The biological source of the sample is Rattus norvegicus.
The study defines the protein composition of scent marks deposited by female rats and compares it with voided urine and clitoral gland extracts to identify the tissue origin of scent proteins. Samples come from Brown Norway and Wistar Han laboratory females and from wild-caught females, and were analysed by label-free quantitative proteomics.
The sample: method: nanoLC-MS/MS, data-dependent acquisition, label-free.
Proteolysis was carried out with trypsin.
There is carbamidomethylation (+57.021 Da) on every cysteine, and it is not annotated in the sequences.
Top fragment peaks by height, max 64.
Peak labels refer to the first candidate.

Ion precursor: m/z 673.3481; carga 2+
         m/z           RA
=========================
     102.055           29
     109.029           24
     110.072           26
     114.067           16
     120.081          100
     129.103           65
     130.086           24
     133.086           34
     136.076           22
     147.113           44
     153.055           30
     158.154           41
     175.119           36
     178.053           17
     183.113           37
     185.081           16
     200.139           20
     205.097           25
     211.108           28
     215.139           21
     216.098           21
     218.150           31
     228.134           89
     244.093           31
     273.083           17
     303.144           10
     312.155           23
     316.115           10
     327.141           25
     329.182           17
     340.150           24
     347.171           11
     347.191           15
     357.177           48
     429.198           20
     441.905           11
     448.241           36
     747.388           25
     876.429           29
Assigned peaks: {"147.11": "y1", "218.15": "y2", "347.19": "y3", "448.24": "y4", "747.39": "y7", "876.43": "y8", "228.13": "b2", "357.18": "b3", "129.10": "y1-H2O", "130.09": "y1-NH3", "211.11": "b2-NH3", "340.15": "b3-NH3", "200.14": "a2", "329.18": "a3", "316.12": "internal EDA", "429.20": "internal IEDA", "102.06": "imm E"}
Proposed sequence: LNEIEDALTQ[+0.9840]AK
Estimated confidence: very high
Modified residues: deamidation on Q10
Elemental formula: C57H96N14O23
Precursor mass error: +3.2 ppm
Explained intensity: 48%
Bonds covered: 8 of 11
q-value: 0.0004
Precursor neutral mass: 1344.682 Da
Order taken from the database: L1-N2, D6-L8